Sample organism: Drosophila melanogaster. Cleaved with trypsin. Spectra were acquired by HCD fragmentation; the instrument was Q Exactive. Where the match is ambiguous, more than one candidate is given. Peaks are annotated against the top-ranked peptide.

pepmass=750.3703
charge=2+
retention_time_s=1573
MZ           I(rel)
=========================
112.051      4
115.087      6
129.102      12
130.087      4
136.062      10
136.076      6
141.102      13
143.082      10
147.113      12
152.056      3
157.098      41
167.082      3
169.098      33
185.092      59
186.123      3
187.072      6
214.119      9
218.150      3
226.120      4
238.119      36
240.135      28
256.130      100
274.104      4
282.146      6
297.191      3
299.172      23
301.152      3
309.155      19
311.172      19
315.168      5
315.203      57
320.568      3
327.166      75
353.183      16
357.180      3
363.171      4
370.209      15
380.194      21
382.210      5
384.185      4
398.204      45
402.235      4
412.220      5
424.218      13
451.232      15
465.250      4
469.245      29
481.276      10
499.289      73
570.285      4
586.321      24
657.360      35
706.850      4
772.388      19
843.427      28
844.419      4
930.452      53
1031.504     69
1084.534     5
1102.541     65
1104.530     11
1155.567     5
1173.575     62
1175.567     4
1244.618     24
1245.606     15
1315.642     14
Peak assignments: 147.113 [y1], 218.150 [y2], 315.203 [y3], 402.235 [y4], 499.289 [y5], 586.321 [y6], 657.360 [y7], 772.388 [y8], 843.427 [y9], 930.452 [y10], 1031.504 [y11], 1102.541 [y12], 1173.575 [y13], 1244.618 [y14], 1315.642 [y15], 706.850 [y16(2+)], 185.092 [b2], 256.130 [b3], 327.166 [b4], 398.204 [b5], 469.245 [b6], 570.285 [b7], 129.102 [y1-H2O], 130.087 [y1-NH3], 297.191 [y3-H2O], 481.276 [y5-H2O], 1084.534 [y12-H2O], 1155.567 [y13-H2O], 167.082 [b2-H2O], 238.119 [b3-H2O], 309.155 [b4-H2O], 380.194 [b5-H2O], 451.232 [b6-H2O], 157.098 [a2], 299.172 [a4], 370.209 [a5], 115.087 [internal AA-CO], 141.102 [internal PA-CO], 143.082 [internal AA], 169.098 [internal PA], 187.072 [internal AD], 214.119 [internal AAA], 240.135 [internal PAA], 274.104 [internal SAD], 282.146 [internal PSP], 311.172 [internal PAAA], 315.168 [internal AAAT], 353.183 [internal PSPA], 382.210 [internal PAAAA]
Candidate peptides: {"SPAAAATSADASPSPAK": "99%"}
Mods: none
Theoretical neutral mass: 1498.7264 Da
Cleavages seen: 16 of 16
Order taken from the database: none